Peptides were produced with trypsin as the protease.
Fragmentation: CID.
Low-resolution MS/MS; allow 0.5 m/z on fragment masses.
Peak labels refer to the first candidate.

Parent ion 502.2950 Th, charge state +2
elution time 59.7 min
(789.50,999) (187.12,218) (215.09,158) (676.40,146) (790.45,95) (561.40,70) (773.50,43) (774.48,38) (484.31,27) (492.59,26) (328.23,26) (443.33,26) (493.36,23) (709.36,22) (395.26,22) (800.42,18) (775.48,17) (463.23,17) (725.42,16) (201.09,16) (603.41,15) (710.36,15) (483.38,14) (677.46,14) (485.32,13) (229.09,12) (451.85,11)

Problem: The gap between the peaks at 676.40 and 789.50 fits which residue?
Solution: The difference is 113.10, which corresponds to leucine or isoleucine (L/I), residue mass 113.08.

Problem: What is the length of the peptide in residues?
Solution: It contains 9 residues.

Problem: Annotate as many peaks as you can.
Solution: 561.40 is y5; 676.40 is y6 +D; 789.50 is y7 +I; 395.26 is y7^2; 215.09 is b2 +TI; 328.23 is b3 +I; 443.33 is b4 +D; 187.12 is a2 or y2-NH3; 677.46 is y6+i; 790.45 is y7+i

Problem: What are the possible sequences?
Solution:
1. TIIDPFIGK (very high, 99%)

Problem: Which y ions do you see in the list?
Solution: y5, y6 and y7.

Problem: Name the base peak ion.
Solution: m/z 789.50 represents y7, namely the last 7 residues (IDPFIGK), charge 1+.